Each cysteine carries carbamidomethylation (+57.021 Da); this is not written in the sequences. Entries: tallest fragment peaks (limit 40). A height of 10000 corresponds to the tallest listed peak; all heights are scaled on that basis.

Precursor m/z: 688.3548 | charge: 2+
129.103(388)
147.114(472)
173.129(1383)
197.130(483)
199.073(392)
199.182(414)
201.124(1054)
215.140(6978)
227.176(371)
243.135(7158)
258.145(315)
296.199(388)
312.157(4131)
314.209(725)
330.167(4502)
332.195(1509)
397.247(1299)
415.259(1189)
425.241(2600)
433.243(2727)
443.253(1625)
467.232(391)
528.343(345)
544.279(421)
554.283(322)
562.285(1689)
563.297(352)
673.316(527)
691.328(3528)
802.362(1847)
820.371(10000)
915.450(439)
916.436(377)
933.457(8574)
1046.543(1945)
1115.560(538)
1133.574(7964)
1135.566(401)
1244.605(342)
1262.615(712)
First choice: LESLIEEETGQK
Match probability: 99%
Monoisotopic mass: 1374.6878 Da
Mass error: +5.2 ppm
Share of listed intensity explained: 96%
Bond coverage: 10 of 11
Protein match: Progonadoliberin-1 (GNRH1, P01148)
Position in protein: 79-90
Species: Homo sapiens
Assignments:
129.103(388) "y(1)-H2O"
147.114(472) "y(1)"
173.129(1383) "internal SL-CO"
197.130(483) "?"
199.073(392) "?"
199.182(414) "internal LI-CO"
201.124(1054) "internal SL"
215.140(6978) "a(2)"
227.176(371) "internal LI"
243.135(7158) "b(2)"
258.145(315) "y(2)-NH3"
296.199(388) "internal SLI-H2O"
312.157(4131) "b(3)-H2O"
314.209(725) "internal SLI"
330.167(4502) "b(3)"
332.195(1509) "y(3)"
397.247(1299) "?"
415.259(1189) "a(4)"
425.241(2600) "b(4)-H2O"
433.243(2727) "y(4)"
443.253(1625) "b(4)"
467.232(391) "y(8)++"
528.343(345) "?"
544.279(421) "y(5)-H2O"
554.283(322) "?"
562.285(1689) "y(5)"
563.297(352) "?"
673.316(527) "y(6)-H2O"
691.328(3528) "y(6)"
802.362(1847) "y(7)-H2O"
820.371(10000) "y(7)"
915.450(439) "y(8)-H2O"
916.436(377) "y(8)-NH3"
933.457(8574) "y(8)"
1046.543(1945) "y(9)"
1115.560(538) "y(10)-H2O"
1133.574(7964) "y(10)"
1135.566(401) "?"
1244.605(342) "y(11)-H2O"
1262.615(712) "y(11)"

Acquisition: Species: Homo sapiens. The experiment used HCD for fragmentation.